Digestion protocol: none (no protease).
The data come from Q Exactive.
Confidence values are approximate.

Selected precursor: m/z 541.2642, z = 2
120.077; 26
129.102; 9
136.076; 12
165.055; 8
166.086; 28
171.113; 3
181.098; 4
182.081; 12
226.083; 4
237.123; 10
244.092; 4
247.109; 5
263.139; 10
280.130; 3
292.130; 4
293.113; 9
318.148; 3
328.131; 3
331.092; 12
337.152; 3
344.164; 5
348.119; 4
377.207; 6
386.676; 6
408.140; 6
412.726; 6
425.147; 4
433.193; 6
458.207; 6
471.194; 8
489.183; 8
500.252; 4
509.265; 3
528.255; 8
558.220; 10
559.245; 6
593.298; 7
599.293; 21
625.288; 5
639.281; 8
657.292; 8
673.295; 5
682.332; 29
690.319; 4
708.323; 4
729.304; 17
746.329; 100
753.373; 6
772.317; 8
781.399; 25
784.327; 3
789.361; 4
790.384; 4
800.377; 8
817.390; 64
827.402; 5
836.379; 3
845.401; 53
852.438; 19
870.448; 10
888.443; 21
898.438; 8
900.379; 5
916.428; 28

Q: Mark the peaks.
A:
166.086: y1 +F
237.123: y2 +A
528.255: b4
599.293: b5 +A
746.329: b6 +M[+15.9949]
845.401: b7 +V
916.428: b8 +A
682.332: b6-CH4SO
729.304: b6-NH3
781.399: b7-CH4SO
852.438: b8-CH4SO
888.443: a8
509.265: p-CH4SO++
318.148: AM[+15.9949]V internal

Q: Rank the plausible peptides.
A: KFDHAM[+15.9949]VAF
Assignment confidence: 0.99

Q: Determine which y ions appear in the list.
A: y1 and y2.

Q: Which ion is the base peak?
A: m/z 746.329 is b6: the first 6 residues (KFDHAM), charge 1+.